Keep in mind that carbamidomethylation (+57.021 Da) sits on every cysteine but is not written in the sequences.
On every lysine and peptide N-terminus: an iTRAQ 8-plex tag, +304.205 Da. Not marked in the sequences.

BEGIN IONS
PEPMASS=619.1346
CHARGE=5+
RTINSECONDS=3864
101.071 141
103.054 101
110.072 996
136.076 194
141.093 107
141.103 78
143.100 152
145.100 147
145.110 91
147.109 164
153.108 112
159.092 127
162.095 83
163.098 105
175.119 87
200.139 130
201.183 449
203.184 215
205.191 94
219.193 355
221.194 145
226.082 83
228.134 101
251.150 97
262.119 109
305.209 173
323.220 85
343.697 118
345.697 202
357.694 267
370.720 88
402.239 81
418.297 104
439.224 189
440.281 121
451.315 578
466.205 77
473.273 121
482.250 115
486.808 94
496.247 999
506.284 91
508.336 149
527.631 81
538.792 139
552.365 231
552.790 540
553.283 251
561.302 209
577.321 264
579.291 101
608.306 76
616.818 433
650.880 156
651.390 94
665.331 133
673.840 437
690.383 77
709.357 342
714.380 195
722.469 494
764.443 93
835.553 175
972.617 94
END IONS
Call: SNAHYNLQNAFNLAEQHLGLTK - very high, 99%
Mods: only the fixed ones
Molecular formula: C123[13C]14H215N39[15N]2O40
Theoretical neutral mass: 3090.6460 Da
Mass error: -3.0 ppm
Bonds covered: 16 of 21
Protein: Spectrin beta chain, non-erythrocytic 1 (SPTBN1, Q01082)
Residues: 228-249
Taxon: Homo sapiens
Order taken from the database: S1-N2, N12-L13, A14-Q16, G19-L20
Ions assigned: 101.071: Q immonium, 110.072: H immonium, 136.076: Y immonium, 200.139: internal NL-CO, 228.134: internal NL, 251.150: internal HL, 262.119: internal FN, 357.694: b4++, 439.224: b5++, 451.315: y1, 466.205: internal AEQH, 486.808: y6++, 496.247: b6++, 506.284: b2, 552.365: y2, 552.790: b7++, 577.321: b3, 608.306: b8-NH3++, 616.818: b8++, 650.880: y9++, 665.331: b9-NH3++, 673.840: b9++, 709.357: b10++, 714.380: b4, 722.469: y4, 764.443: y11++, 835.553: y5, 972.617: y6

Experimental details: Sample origin: Homo sapiens. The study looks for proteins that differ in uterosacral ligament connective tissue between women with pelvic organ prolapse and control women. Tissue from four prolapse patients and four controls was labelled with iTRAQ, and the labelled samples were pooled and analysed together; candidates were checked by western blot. Conditions of this sample: material: uterosacral ligament connective tissue. The peptides result from digestion with trypsin. Spectra were acquired on Q Exactive.